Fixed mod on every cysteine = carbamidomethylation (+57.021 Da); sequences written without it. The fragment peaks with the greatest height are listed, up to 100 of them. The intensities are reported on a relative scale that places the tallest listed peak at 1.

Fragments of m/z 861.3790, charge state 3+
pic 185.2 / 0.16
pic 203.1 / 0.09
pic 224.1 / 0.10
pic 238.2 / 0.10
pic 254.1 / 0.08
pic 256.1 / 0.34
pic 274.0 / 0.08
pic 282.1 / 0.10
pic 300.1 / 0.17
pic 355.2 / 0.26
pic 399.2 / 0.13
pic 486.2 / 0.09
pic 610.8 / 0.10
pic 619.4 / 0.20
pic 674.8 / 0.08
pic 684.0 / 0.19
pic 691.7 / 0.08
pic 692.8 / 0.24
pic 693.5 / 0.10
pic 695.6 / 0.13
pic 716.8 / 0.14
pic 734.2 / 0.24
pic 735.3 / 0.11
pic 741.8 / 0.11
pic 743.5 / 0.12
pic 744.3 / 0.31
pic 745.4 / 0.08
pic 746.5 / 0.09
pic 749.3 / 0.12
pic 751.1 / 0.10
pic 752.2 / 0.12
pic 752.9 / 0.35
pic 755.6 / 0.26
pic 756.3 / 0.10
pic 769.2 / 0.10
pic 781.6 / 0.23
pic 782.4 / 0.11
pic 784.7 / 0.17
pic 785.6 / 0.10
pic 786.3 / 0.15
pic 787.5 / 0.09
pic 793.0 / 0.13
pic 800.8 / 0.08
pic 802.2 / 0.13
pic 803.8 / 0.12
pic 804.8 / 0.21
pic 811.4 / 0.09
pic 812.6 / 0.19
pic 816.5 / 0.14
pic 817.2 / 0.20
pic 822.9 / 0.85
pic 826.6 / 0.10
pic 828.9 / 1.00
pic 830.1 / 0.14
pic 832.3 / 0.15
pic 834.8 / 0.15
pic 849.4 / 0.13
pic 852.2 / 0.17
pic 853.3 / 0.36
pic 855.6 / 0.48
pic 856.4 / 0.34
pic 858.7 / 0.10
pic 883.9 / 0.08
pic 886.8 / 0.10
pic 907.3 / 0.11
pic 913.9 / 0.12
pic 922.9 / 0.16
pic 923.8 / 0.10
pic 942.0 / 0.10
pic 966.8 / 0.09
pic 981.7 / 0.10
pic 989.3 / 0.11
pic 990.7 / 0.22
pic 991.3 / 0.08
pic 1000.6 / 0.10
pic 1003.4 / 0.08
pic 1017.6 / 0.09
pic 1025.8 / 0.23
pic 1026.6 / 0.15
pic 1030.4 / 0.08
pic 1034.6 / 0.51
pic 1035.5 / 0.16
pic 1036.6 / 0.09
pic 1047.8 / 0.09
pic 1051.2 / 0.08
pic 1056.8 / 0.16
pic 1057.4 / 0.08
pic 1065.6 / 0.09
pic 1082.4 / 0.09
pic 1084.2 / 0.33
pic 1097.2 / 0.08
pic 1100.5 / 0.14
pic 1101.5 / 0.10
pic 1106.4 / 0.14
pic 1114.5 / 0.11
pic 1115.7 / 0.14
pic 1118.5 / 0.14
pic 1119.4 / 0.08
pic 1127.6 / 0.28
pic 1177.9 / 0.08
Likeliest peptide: ETSVSK[Label:13C(6)15N(2)]EDTDHEEK[Label:13C(6)15N(2)]AS[Phospho]NEDVTK[Label:13C(6)15N(2)], very likely
Elemental formula: C81[13C]18H161N22[15N]6O49P; Monoisotopic mass: 2581.1131 Da; Bonds covered: 9 of 21; Species: Homo sapiens; Residues whose order the peaks leave open: E1-E7, D8-D10, E13-K14, S16-E18, T21-K22
Peak annotations:
ion	m/z
a2	203.1
y2-H2O	238.2
y2	256.1
b3-H2O or y5(2+)	300.1
y3	355.2
b4-H2O	399.2
b5-H2O	486.2
b11(2+)	619.4
b12-H2O(2+)	674.8
b12(2+)	684.0
y12(2+)	741.8
y14-H3PO4(2+)	800.8
b14(2+)	816.5
precursor-H3PO4(3+)	828.9
b15(2+)	852.2
y8-H3PO4	853.3
precursor-H2O(3+)	855.6
y15(2+)	907.3
y17-H3PO4(2+)	991.3
y18-H3PO4(2+)	1034.6
b18(2+)	1057.4
b19-H3PO4(2+)	1065.6
b10-H2O	1082.4
b10	1100.5
b10 isotope	1101.5
b19(2+)	1114.5
y10-H3PO4	1118.5
y10-H3PO4 isotope	1119.4

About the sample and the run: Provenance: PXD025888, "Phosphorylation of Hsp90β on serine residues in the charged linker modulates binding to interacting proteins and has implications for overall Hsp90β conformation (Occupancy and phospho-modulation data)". Species sampled: Homo sapiens. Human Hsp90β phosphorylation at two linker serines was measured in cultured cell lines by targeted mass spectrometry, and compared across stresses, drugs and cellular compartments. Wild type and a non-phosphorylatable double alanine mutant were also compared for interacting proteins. The instrument in this experiment was Orbitrap Fusion. Low-resolution MS/MS; allow 0.5 m/z on fragment masses.